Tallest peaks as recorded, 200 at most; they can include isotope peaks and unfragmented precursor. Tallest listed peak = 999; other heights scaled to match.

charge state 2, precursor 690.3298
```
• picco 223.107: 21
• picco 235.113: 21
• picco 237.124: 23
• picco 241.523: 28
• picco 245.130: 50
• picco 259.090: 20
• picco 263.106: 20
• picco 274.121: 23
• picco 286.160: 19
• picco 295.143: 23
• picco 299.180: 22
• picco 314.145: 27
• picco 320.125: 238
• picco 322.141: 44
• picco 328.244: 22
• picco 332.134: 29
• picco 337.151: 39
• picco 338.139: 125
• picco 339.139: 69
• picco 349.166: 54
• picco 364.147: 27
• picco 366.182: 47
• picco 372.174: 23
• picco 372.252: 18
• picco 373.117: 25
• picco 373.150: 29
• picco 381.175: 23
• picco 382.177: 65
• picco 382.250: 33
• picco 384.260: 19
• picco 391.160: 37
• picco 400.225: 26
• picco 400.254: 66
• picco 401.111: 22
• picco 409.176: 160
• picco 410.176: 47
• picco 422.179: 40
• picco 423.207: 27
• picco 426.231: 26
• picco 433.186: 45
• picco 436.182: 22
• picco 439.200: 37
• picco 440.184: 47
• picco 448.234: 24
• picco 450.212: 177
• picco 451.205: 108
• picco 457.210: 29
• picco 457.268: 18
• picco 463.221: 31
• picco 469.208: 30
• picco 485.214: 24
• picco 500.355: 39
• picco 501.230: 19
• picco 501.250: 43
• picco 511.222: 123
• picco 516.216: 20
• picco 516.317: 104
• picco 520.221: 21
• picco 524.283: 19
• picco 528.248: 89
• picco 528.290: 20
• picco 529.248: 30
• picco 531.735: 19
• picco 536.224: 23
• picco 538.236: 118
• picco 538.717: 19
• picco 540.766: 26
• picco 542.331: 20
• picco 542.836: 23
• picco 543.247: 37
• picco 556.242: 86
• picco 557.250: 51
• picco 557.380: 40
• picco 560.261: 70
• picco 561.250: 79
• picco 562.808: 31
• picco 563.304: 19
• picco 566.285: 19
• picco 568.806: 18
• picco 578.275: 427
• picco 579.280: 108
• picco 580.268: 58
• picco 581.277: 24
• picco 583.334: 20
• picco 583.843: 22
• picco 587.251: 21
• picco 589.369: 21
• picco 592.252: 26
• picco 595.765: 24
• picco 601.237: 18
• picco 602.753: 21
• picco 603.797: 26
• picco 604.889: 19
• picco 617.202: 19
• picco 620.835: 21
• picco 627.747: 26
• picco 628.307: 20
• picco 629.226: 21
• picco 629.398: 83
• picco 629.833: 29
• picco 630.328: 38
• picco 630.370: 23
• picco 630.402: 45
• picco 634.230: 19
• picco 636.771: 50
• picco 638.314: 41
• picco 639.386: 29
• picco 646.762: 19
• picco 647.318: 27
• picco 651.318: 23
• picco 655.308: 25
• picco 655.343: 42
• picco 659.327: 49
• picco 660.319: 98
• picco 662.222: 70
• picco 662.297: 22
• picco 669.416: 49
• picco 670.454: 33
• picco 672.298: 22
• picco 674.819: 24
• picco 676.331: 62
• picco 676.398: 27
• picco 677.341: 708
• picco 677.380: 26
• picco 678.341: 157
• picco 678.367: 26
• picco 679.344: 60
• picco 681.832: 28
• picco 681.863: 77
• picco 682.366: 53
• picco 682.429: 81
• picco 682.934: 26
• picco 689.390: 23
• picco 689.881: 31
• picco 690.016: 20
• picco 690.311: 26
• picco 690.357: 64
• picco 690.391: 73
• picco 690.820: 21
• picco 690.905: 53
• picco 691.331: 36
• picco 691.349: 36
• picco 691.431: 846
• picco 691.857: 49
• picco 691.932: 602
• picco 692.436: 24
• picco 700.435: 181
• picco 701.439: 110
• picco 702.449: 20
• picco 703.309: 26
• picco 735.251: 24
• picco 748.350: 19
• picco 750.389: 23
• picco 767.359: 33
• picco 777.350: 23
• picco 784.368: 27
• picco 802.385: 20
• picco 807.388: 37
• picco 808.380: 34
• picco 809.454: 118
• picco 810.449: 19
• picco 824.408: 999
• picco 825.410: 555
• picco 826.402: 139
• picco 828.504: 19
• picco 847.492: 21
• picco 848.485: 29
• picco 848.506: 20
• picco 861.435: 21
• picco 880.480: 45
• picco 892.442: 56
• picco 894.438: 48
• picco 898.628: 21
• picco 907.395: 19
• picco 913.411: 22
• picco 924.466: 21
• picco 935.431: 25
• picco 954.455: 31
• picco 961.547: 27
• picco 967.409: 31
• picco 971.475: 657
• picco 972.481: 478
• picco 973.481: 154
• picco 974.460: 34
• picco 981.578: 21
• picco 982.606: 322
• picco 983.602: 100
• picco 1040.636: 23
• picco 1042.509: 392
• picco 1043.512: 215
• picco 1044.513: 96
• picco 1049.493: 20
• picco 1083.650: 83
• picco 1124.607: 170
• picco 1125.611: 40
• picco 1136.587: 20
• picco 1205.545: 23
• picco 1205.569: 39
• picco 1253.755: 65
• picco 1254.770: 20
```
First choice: SSYAFFVQTC[Propionamide]R
Posterior probability: 99%
Mods: propionamide on C10; Elemental formula: C62H90N16O18S; Monoisotopic mass: 1378.6340 Da; Matched intensity: 49%; Bond coverage: 9 of 10; Order not shown by the fragments: none
Labelled peaks: 295.143 [internal FF]; 320.125 [b3-H2O]; 322.141 [internal SYA]; 332.134 [y2-NH3]; 338.139 [b3]; 349.166 [y2]; 366.182 [internal AFF]; 381.175 [a4]; 382.177 [internal YAF]; 391.160 [b4-H2O]; 409.176 [b4]; 410.176 [b4 M+1]; 433.186 [y3-NH3]; 450.212 [y3]; 469.208 [internal SYAF]; 528.248 [a5]; 529.248 [internal YAFF]; 538.236 [b5-H2O]; 556.242 [b5]; 557.250 [b5 M+1]; 560.261 [y4-H2O]; 561.250 [y4-NH3]; 578.275 [y4]; 579.280 [y4 M+1]; 659.327 [y5-H2O]; 660.319 [y5-NH3]; 677.341 [y5]; 678.341 [y5 M+1]; 679.344 [y5 M+2]; 703.309 [b6]; 784.368 [b7-H2O]; 802.385 [b7]; 807.388 [y6-NH3]; 824.408 [y6]; 825.410 [y6 M+1]; 913.411 [b8-NH3]; 954.455 [y7-NH3]; 971.475 [y7]; 972.481 [y7 M+1]; 973.481 [y7 M+2]; 1042.509 [y8]; 1043.512 [y8 M+1]; 1044.513 [y8 M+2]; 1205.545 [b10]; 1205.569 [y9]

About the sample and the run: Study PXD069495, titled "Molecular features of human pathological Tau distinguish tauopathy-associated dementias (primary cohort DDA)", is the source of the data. Sampled organism(s): Homo sapiens. Conditions of this sample: material: cerebral cortex; clinical group: chronic traumatic encephalopathy; extract: sarkosyl-insoluble fraction. Digested with trypsin. The instrument was timsTOF Pro.